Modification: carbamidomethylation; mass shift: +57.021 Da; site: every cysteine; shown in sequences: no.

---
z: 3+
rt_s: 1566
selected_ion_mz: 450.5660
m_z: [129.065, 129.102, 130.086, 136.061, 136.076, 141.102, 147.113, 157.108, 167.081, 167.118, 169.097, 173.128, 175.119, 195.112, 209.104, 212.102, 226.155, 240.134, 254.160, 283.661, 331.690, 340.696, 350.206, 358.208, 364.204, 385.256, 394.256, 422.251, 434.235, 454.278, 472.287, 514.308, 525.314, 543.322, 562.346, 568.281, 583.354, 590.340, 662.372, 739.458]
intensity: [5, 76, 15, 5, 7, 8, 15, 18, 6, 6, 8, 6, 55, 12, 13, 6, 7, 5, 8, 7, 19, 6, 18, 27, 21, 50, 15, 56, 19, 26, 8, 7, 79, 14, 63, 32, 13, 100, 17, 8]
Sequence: RPPAPAHAS(+79.97)PIR
Confidence: 99%
Close rivals: none
Modified residues: phosphorylation on S9
Theoretical neutral mass: 1348.6765 Da
Cleavages seen: 6 of 11
Observed mass: 1348.676 Da
Explained peaks: internal-PA-28 at 141.102; y1-18 at 157.108; internal-PP-28 at 167.118; internal-PA at 169.097; y1 at 175.119; internal-PP at 195.112; internal-AH at 209.104; internal-APA at 240.134; b2 at 254.160; y6-98(2+) at 331.690; b7(2+) at 364.204; y3 at 385.256; a4 at 394.256; b4 at 422.251; b9-98(2+) at 434.235; y4-98 at 454.278; y5-98 at 525.314; a6 at 562.346; b6 at 590.340; y6-98 at 662.372

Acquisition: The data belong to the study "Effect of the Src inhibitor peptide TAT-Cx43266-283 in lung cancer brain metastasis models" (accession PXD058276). Species sampled: Mus musculus. The sample: extract: phosphopeptides (titanium dioxide enrichment). Enzyme: trypsin. For these measurements the instrument was Q Exactive.